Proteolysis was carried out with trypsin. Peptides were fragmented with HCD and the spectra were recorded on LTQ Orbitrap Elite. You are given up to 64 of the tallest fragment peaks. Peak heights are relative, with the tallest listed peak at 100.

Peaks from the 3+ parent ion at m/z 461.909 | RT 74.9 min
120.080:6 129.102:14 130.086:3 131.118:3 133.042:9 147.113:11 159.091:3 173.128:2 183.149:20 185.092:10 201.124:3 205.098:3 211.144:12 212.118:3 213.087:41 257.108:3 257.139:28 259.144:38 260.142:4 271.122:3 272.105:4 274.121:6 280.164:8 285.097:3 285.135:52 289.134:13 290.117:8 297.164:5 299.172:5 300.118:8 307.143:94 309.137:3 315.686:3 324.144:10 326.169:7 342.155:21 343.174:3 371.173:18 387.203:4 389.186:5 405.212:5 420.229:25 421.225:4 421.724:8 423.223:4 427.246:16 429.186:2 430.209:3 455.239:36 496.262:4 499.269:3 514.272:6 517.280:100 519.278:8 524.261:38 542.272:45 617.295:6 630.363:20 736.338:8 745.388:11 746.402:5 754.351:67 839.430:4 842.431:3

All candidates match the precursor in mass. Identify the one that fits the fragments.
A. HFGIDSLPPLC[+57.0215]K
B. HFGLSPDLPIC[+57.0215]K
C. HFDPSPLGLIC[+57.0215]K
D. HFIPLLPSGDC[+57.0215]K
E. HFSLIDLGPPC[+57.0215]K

B fits best. A count of matched b and y ions gives 8 for A, 14 for B, 4 for C, 3 for D and 3 for E.

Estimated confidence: very strong, 99%
Peak labels: 120.08 is imm(F); 129.10 is y1-H2O; 130.09 is y1-NH3; 133.04 is imm(C(cam)); 147.11 is y1; 173.13 is internal LS-CO; 183.15 is internal LP-CO; 185.09 is internal SP; 201.12 is internal LS; 205.10 is internal FG; 211.14 is internal LP; 213.09 is internal PD; 257.14 is a2; 259.14 is y4 2+; 274.12 is internal IC[+57.0215]; 285.14 is b2; 289.13 is y2-H2O; 290.12 is y2-NH3; 300.12 is internal SPD; 307.14 is y2; 315.69 is y5 2+; 324.14 is b3-H2O; 326.17 is internal PDL; 342.16 is b3; 371.17 is internal PIC[+57.0215]; 405.21 is internal FGLS; 420.23 is y3; 421.72 is y7 2+; 423.22 is internal PDLP; 427.25 is a4; 455.24 is b4; 499.27 is y4-H2O; 517.28 is y4; 524.26 is b5-H2O; 542.27 is b5; 630.36 is y5; 736.34 is b7-H2O; 745.39 is y6; 754.35 is b7